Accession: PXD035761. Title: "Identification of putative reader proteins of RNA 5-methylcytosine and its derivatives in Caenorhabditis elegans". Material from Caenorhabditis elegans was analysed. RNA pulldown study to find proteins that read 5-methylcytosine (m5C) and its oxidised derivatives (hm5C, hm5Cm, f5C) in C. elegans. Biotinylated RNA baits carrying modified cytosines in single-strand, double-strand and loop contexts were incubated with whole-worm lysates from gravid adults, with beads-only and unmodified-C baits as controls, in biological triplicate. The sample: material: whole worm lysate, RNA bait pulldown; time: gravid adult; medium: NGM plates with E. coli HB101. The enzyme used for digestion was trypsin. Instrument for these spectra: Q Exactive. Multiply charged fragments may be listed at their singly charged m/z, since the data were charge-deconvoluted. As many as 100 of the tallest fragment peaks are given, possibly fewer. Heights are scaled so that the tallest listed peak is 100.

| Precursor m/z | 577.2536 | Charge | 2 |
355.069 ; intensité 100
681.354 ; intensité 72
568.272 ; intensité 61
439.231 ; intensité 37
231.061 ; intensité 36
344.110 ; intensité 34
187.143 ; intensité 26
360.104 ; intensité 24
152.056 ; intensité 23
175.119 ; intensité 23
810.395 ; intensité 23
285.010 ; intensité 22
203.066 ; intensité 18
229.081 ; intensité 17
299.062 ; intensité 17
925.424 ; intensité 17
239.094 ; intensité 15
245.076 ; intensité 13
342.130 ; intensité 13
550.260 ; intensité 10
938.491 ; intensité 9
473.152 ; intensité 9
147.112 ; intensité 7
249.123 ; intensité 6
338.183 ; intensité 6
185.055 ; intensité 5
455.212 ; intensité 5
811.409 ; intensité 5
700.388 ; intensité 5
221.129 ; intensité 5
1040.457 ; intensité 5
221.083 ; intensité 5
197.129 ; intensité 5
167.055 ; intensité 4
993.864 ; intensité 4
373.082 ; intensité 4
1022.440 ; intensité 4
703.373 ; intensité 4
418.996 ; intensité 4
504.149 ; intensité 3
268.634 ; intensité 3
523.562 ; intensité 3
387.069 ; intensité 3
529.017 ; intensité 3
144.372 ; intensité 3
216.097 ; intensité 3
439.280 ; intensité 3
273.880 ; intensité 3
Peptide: [Acetyl]-ADDELETYR
Estimated confidence: 99%
Mods: acetylation on the N-terminus; Error: -0.7 ppm; Matched intensity: 56%; Bond coverage: 8 of 8; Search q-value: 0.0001; Source protein: DNA-directed RNA polymerases I, II, and III subunit RPABC1 (rpb-5, Q9N5K2); Location: 2-10; Organism: Caenorhabditis elegans; Observed mass: 1152.493 Da
Assignments: 175.119 (y1+); 203.066 (DD-CO internal); 229.081 (b2+); 231.061 (DD internal); 245.076 (DE internal); 338.183 (y2+); 344.110 (b3+); 360.104 (DDE internal); 439.231 (y3+); 473.152 (b4+); 550.260 (y4-H2O+); 568.272 (y4+); 681.354 (y5+); 810.395 (y6+); 925.424 (y7+); 1022.440 (y8-H2O+); 1040.457 (y8+)